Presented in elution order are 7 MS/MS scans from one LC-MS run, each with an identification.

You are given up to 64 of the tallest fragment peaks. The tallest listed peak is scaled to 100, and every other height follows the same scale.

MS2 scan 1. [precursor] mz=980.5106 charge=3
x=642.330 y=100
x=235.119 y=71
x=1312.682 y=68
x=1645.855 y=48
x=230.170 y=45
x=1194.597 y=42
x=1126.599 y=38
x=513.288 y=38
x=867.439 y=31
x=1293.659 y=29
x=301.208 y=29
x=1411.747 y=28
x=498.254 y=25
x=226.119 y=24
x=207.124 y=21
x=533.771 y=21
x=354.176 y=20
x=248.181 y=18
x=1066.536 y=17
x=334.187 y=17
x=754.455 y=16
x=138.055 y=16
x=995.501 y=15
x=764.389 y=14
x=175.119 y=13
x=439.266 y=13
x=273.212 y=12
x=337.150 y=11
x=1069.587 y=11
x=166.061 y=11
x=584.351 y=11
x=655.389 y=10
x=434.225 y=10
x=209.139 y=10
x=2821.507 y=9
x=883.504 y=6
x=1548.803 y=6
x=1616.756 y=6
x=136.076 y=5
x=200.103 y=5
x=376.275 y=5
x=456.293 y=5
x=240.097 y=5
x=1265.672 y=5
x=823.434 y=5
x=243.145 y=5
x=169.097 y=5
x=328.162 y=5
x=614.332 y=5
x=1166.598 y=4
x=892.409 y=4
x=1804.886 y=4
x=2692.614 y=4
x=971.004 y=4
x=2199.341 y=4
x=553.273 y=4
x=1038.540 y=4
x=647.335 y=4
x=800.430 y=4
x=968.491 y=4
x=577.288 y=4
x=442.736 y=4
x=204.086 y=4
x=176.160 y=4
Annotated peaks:
y1	175.119
y4	456.293
y6	584.351
y7	655.389
y8	754.455
y9	883.504
y10	1069.587
y11	1126.599
y12	1312.682
y13	1411.747
y14	1548.803
y15	1645.855
y15²⁺	823.434
b1	301.208
b3	513.288
b4	642.330
b6	867.439
b7	995.501
b8	1066.536
b9	1194.597
b10	1293.659
b12²⁺	764.389
y4-NH3	439.266
a1	273.212
a4	614.332
a8	1038.540
a9	1166.598
a10	1265.672
internal AP	169.097
internal QA	200.103
internal PH-CO	207.124
internal PQ	226.119
internal PH	235.119
internal QQA	328.162
internal VPH	334.187
internal PQQ	354.176
internal PQQAQ	553.273
internal PHVWG	577.288
cleaved tag	230.170
Sequences that fit: {"[TMT6plex]-APDEPQQAQVPHVWGWEVAGAPALR at M+1": "confident, 99%"}
Formula: C131[13C]4H201N36[15N]O37; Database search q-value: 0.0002; Observed mass: 2938.510 Da (M+1 peak)

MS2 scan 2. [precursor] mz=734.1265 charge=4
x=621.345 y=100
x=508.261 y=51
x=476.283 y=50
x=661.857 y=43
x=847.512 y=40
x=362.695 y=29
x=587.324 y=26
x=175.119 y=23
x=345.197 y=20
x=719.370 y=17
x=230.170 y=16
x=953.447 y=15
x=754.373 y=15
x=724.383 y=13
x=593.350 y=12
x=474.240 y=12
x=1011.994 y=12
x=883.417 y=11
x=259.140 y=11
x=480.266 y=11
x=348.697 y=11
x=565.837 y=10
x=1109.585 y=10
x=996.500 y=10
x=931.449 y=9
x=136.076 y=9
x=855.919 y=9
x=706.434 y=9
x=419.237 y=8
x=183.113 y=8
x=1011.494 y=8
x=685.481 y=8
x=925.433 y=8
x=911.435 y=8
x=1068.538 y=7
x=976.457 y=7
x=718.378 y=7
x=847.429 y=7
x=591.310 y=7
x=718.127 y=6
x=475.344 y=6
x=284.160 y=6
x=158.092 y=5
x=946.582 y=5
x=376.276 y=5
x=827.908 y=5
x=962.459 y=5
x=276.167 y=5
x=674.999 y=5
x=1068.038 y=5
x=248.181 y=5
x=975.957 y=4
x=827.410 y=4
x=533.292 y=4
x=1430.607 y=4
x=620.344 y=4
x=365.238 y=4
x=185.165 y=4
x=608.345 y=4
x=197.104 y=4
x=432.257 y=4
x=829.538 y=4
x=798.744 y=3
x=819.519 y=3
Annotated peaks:
y1	175.119
y2	276.167
y4	476.283
y5	591.310
y6	754.373
y7	883.417
y8	996.500
y9	1109.585
y11²⁺	661.857
y12²⁺	719.370
y14²⁺	827.410
y15²⁺	855.919
b1	345.197
b2	508.261
b3	621.345
b5	847.512
b6	946.582
y1-NH3	158.092
y2-NH3	259.140
y16-H2O²⁺	911.435
a2	480.266
a3	593.350
a5	819.519
immonium Y	136.076
cleaved tag	230.170
y14²⁺ M+1	827.908
Sequences that fit: {"[TMT6plex]-DYLLLVM[Oxidation]EGTDDGRLLEYDTVTR at M+1": "confident, 99%"}
Formula: C125[13C]4H207N30[15N]O44S; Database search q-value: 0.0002; Observed mass: 2932.477 Da (M+1 peak)

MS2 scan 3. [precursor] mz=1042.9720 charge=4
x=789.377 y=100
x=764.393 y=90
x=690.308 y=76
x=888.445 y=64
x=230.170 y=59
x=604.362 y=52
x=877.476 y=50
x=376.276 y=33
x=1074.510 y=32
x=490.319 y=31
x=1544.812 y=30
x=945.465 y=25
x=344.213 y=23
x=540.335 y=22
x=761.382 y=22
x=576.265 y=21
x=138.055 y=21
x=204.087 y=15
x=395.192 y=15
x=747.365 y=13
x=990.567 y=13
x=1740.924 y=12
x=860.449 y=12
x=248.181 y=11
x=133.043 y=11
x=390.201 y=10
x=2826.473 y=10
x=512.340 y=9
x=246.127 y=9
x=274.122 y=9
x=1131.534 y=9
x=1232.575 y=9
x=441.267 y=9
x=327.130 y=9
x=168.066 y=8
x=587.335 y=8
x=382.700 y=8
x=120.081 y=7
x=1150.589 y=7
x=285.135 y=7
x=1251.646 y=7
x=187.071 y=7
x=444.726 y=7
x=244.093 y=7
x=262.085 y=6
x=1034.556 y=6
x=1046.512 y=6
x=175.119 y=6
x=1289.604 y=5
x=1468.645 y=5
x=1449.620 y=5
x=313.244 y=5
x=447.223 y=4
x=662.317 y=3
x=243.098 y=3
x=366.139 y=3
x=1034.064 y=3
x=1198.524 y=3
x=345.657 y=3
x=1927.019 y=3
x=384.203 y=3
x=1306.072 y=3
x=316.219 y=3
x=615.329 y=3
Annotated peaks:
y1	376.276
y2	490.319
y3	604.362
y4	764.393
y4²⁺	382.700
y5	877.476
y6	990.567
y7	1150.589
y8	1251.646
b1	390.201
b2	447.223
b3	576.265
b4	690.308
b5	789.377
b6	888.445
b7	945.465
b8	1074.510
b9	1131.534
b10	1232.575
b11	1289.604
b12	1449.620
y3-NH3	587.335
y4-NH3	747.365
y5-NH3	860.449
a4	662.317
a5	761.382
a8	1046.512
internal GE	187.071
internal EN	244.093
internal C[Carbamidomethyl]I-CO	246.127
internal C[Carbamidomethyl]T	262.085
internal C[Carbamidomethyl]I	274.122
internal FH	285.135
internal VFH	384.203
immonium F	120.081
immonium C(cam)	133.043
cleaved tag	230.170
Sequences that fit: {"[TMT6plex]-C[Carbamidomethyl]GENVVGEGTGC[Carbamidomethyl]TAM[Oxidation]DQVFHVDC[Carbamidomethyl]FTC[Carbamidomethyl]IIC[Carbamidomethyl]NNK[TMT6plex] at M+2": "fairly confident, 95%"}
Formula: C166[13C]8H274N46[15N]2O58S6; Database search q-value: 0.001; Observed mass: 4167.859 Da (M+2 peak)

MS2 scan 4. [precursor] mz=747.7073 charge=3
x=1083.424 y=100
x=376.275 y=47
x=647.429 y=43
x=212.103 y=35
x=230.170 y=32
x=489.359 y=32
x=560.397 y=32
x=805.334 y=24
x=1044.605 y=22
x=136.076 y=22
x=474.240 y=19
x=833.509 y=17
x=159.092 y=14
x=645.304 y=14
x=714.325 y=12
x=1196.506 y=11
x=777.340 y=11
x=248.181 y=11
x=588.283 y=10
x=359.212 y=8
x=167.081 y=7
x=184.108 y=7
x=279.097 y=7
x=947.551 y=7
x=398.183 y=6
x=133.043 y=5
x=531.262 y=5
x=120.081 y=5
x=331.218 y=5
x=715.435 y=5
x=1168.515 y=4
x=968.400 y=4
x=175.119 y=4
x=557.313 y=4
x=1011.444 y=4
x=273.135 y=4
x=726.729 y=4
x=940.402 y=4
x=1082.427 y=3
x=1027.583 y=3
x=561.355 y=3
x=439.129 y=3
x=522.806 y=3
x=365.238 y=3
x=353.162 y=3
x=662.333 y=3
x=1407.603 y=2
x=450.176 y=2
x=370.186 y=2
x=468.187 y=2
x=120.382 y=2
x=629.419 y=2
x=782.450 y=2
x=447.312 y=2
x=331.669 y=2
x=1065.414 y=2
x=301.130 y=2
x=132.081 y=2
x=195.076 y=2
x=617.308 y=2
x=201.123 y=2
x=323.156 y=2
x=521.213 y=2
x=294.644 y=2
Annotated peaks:
y1	376.275
y2	489.359
y3	560.397
y4	647.429
y5	833.509
y6	947.551
y7	1044.605
y7²⁺	522.806
b1	359.212
b2	474.240
b3	531.262
b4	588.283
b5	645.304
b6	805.334
b7	968.400
b8	1083.424
b9	1196.506
b11	1407.603
y4-H2O	629.419
y7-NH3	1027.583
b8-H2O	1065.414
a1	331.218
a5	617.308
a6	777.340
a7	940.402
a9	1168.515
internal PN-CO	184.108
internal PN	212.103
internal NW-CO	273.135
internal YD	279.097
internal NW	301.130
internal PNW	398.183
internal C[Carbamidomethyl]YD	439.129
immonium C(cam)	133.043
immonium Y	136.076
immonium W	159.092
cleaved tag	230.170
Sequences that fit: {"[TMT6plex]-EDGGGC[Carbamidomethyl]YDIPNWSALK[TMT6plex] at M+1": "confident, 99%"}
Formula: C93[13C]8H152N22[15N]2O31S; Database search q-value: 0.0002; Observed mass: 2240.100 Da (M+1 peak)

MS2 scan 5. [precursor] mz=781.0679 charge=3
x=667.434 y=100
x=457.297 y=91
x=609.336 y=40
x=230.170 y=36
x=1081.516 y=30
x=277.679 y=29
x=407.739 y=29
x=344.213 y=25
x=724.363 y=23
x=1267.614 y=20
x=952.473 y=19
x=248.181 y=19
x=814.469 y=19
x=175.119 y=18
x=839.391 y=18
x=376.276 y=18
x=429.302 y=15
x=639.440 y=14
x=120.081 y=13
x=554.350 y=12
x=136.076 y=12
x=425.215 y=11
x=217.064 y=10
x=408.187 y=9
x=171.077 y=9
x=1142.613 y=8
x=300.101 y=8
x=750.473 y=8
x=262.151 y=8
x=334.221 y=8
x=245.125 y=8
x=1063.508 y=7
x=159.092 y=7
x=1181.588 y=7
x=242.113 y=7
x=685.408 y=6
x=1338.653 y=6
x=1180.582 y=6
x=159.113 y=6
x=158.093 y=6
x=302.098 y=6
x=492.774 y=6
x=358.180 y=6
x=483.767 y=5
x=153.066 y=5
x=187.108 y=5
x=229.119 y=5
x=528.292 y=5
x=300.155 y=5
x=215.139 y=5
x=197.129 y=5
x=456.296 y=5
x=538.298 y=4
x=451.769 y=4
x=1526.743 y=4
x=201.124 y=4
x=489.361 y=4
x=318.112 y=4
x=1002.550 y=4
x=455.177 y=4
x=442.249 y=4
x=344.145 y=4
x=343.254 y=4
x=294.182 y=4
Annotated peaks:
y1	175.119
y2	262.151
y3	425.215
y4	538.298
y5	609.336
y6	724.363
y7	839.391
y8	952.473
y9	1081.516
y10	1180.582
y11	1267.614
y12	1338.653
y14	1526.743
b1	344.213
b2	457.297
b3	554.350
b4	667.434
b5	814.469
b7	1002.550
y1-NH3	158.093
y2-NH3	245.125
y3-NH3	408.187
y9-H2O	1063.508
b5-CH4SO	750.473
b9-H2O	1142.613
a2	429.302
a4	639.440
internal SV-CO	159.113
internal SV	187.108
internal VE-CO	201.124
internal VE	229.119
internal DAL	300.155
internal DDA	302.098
internal IDD	344.145
internal PIM[Oxidation]	358.180
immonium Y	136.076
cleaved tag	230.170
y10 M+1	1181.588
Sequences that fit: {"[TMT6plex]-NLPIM[Oxidation]STASVEIDDALYSR at M+1": "confident, 99%"}
Formula: C98[13C]4H167N24[15N]O35S; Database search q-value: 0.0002; Observed mass: 2340.182 Da (M+1 peak)

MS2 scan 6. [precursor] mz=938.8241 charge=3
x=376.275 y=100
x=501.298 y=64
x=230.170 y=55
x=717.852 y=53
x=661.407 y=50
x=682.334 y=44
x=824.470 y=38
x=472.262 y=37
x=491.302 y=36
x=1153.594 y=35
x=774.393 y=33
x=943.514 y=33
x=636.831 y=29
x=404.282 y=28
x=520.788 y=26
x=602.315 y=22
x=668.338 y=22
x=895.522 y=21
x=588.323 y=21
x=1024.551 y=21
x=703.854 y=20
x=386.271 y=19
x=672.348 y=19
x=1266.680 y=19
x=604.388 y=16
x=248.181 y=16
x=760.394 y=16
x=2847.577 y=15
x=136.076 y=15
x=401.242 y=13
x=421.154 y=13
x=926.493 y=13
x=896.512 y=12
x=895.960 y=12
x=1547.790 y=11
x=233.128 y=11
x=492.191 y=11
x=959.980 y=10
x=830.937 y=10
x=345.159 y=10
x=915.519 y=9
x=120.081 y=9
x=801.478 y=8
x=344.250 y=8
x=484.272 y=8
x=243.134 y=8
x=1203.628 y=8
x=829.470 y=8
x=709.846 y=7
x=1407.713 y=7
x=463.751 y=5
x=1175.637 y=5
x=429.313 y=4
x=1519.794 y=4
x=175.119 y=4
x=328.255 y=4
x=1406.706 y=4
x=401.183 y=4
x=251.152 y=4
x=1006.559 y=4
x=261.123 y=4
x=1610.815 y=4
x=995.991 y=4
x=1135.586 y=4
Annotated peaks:
y1	376.275
y2	491.302
y3	604.388
y4	661.407
y5	824.470
y7	1024.551
y8	1153.594
y9	1266.680
y12	1610.815
b1	386.271
b2	501.298
b2²⁺	251.152
b6	829.470
b7	943.514
b7²⁺	472.262
b8²⁺	520.788
b9	1203.628
b9²⁺	602.315
b10²⁺	682.334
b11²⁺	717.852
b12	1547.790
b12²⁺	774.393
b13²⁺	830.937
b15²⁺	959.980
y8-H2O	1135.586
b2-NH3	484.272
b7-NH3	926.493
b7-NH3²⁺	463.751
a6	801.478
a7	915.519
a9	1175.637
a12	1519.794
internal PY-CO	233.128
internal IE	243.134
internal PY	261.123
internal C[Carbamidomethyl]AL	345.159
internal PYC[Carbamidomethyl]	421.154
internal PYC[Carbamidomethyl]A	492.191
immonium Y	136.076
cleaved tag	230.170
Sequences that fit: {"[TMT6plex]-RN[Deamidated]GTGINPYC[Carbamidomethyl]ALIEEAYGLDK[TMT6plex] at M+1": "fairly confident, 90%"}
Formula: C118[13C]8H199N29[15N]2O39S; Observed mass: 2813.450 Da (M+1 peak)

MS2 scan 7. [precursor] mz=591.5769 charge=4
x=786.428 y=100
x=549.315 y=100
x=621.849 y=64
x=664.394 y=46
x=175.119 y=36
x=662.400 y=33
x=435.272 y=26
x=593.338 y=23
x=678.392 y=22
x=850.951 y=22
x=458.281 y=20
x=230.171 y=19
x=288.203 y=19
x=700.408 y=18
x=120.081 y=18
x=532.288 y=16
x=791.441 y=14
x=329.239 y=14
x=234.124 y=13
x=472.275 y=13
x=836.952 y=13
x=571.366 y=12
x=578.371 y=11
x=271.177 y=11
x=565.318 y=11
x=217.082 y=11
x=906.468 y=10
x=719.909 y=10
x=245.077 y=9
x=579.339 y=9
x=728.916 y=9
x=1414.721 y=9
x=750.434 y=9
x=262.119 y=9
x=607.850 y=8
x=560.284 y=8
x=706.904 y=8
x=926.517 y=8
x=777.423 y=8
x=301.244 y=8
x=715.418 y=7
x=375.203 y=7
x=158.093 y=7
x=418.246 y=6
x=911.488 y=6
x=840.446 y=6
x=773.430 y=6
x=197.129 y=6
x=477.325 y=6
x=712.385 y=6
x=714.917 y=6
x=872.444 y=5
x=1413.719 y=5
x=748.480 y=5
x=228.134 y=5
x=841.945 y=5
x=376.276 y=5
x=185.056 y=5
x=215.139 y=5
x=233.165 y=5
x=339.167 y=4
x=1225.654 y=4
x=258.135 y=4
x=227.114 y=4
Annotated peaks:
y1	175.119
y2	288.203
y3	435.272
y4	549.315
y5	662.400
y6	791.441
y7	906.468
b1	329.239
b2	458.281
b3	571.366
b4	700.408
b6²⁺	472.275
b8²⁺	593.338
b9²⁺	621.849
b10²⁺	678.392
b11²⁺	728.916
b12²⁺	786.428
b13²⁺	850.951
y1-NH3	158.093
y2-NH3	271.177
y3-NH3	418.246
y4-NH3	532.288
y6-H2O	773.430
b6-NH3	926.517
b9-NH3	1225.654
b11-H2O²⁺	719.909
b12-H2O²⁺	777.423
b13-H2O²⁺	841.945
a1	301.244
internal LT-H2O	197.129
internal LT	215.139
internal ES	217.082
internal IN	228.134
internal NF-CO	234.124
internal DE	245.077
internal NF	262.119
internal INF	375.203
immonium F	120.081
cleaved tag	230.171
Sequences that fit: {"[TMT6plex]-VELESRLEGLTDEINFLR at M+1": "confident, 99%"}
Formula: C101[13C]4H173N26[15N]O34; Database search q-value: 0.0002; Observed mass: 2362.278 Da (M+1 peak)

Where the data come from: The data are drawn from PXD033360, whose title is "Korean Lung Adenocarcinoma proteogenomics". The specimen is from Homo sapiens. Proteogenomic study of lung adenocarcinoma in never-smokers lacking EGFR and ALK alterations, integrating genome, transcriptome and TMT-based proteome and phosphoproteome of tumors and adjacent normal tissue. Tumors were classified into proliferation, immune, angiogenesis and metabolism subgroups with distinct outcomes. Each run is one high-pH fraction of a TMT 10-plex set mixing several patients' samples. Sample conditions: material: lung tissue; clinical group: never-smoker lung adenocarcinoma without EGFR or ALK alteration; extract: tryptic peptides, high-pH reversed-phase fraction, global proteome; fraction: 11. Enzymatic digestion was performed using trypsin. Acquired on Q Exactive with HCD.